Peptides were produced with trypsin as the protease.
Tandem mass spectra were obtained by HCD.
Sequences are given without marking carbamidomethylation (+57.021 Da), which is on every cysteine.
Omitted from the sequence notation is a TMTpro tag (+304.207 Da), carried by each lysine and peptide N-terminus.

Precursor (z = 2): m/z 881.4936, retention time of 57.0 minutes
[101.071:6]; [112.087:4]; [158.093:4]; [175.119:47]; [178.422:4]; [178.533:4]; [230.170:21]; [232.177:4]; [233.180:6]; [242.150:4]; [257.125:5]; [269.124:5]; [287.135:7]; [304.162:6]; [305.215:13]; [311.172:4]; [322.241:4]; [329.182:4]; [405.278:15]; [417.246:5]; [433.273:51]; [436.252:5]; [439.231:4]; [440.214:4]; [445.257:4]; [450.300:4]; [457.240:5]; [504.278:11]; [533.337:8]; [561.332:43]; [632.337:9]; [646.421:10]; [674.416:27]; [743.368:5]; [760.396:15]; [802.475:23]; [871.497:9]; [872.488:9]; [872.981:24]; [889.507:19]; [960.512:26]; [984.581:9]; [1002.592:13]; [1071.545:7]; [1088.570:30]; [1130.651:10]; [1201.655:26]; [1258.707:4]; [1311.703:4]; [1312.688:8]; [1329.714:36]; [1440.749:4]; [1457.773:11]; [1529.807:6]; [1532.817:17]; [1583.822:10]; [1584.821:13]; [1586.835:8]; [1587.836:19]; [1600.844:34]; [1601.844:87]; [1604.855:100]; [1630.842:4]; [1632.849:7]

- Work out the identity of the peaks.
  175.119: y1, 304.162: y2, 417.246: y3, 504.278: y4, 632.337: y5, 760.396: y6, 960.512: y8, 1088.570: y9, 1201.655: y10, 1329.714: y11, 433.273: b1, 561.332: b2, 674.416: b3, 802.475: b4, 889.507: b5, 1002.592: b6, 1130.651: b7, 1258.707: b8, 158.093: y1-NH3, 287.135: y2-NH3, 743.368: y6-NH3, 1071.545: y9-NH3, 1311.703: y11-H2O, 1312.688: y11-NH3, 871.497: b5-H2O, 984.581: b6-H2O, 405.278: a1, 533.337: a2, 646.421: a3, 872.488: parent-H2O^2+, 872.981: parent-NH3^2+, 242.150: int QI, 257.125: int QQ, 311.172: int IQS-H2O, 329.182: int IQS, 457.240: int QIQS, 101.071: Q immonium, 112.087: R-NH3 immonium, 305.215: intact tag

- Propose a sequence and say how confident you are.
  - QQIQSIQQSIER	0.99